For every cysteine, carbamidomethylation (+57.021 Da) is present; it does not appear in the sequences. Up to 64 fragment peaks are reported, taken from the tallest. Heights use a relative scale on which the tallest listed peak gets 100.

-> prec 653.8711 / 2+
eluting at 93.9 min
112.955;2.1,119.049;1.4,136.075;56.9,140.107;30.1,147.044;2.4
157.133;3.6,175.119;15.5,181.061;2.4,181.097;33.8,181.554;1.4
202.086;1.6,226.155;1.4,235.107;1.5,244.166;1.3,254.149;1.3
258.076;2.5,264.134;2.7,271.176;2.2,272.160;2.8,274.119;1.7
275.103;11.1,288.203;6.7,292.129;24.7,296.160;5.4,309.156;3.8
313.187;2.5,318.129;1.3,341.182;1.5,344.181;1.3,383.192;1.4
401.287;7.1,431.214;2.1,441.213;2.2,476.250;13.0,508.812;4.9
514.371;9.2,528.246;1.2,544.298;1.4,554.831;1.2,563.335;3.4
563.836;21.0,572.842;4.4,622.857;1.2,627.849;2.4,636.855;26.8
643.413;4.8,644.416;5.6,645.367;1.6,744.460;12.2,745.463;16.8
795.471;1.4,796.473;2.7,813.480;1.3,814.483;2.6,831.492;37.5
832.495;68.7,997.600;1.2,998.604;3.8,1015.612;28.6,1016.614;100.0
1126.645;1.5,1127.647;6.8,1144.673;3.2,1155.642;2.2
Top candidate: YQK(+56.03)STELLIR
How sure: 90%
Close rivals: none found
Molecular formula: C59H99N15O18
Calculated monoisotopic mass: 1305.7293 Da
Error: -1.2 ppm
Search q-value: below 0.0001
Observed mass: 1305.728 Da
Annotation:
112.955;2.1 "none",119.049;1.4 "none",136.075;56.9 "immonium Y",140.107;30.1 "none",147.044;2.4 "none"
157.133;3.6 "none",175.119;15.5 "y1",181.061;2.4 "none",181.097;33.8 "none",181.554;1.4 "none"
202.086;1.6 "none",226.155;1.4 "none",235.107;1.5 "none",244.166;1.3 "int K(+56.03)S-CO",254.149;1.3 "int K(+56.03)S-H2O"
258.076;2.5 "none",264.134;2.7 "a2",271.176;2.2 "y2-NH3",272.160;2.8 "int K(+56.03)S",274.119;1.7 "b2-H2O"
275.103;11.1 "b2-NH3",288.203;6.7 "y2",292.129;24.7 "b2",296.160;5.4 "none",309.156;3.8 "none"
313.187;2.5 "int QK(+56.03)",318.129;1.3 "int STE",341.182;1.5 "none",344.181;1.3 "int TEL",383.192;1.4 "none"
401.287;7.1 "y3",431.214;2.1 "int STEL",441.213;2.2 "none",476.250;13.0 "b3",508.812;4.9 "none"
514.371;9.2 "y4",528.246;1.2 "none",544.298;1.4 "none",554.831;1.2 "none",563.335;3.4 "y9-H2O++"
563.836;21.0 "none",572.842;4.4 "none",622.857;1.2 "none",627.849;2.4 "none",636.855;26.8 "none"
643.413;4.8 "y5",644.416;5.6 "none",645.367;1.6 "none",744.460;12.2 "y6",745.463;16.8 "none"
795.471;1.4 "none",796.473;2.7 "none",813.480;1.3 "y7-H2O",814.483;2.6 "none",831.492;37.5 "y7"
832.495;68.7 "none",997.600;1.2 "y8-H2O",998.604;3.8 "none",1015.612;28.6 "y8",1016.614;100.0 "none"
1126.645;1.5 "y9-NH3",1127.647;6.8 "none",1144.673;3.2 "none",1155.642;2.2 "none"

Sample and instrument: Species listed for the study: Escherichia coli and Homo sapiens. Recorded for this sample: strain: A549; material: cells; treatment: 4% formaldehyde fixation; dose: 1 mM labeling reagent; time: 30 min labeling; medium: Ham's F-12K with 10% FBS. The peptides come from proteins digested with trypsin. Spectra from Orbitrap Eclipse, fragmentation method HCD.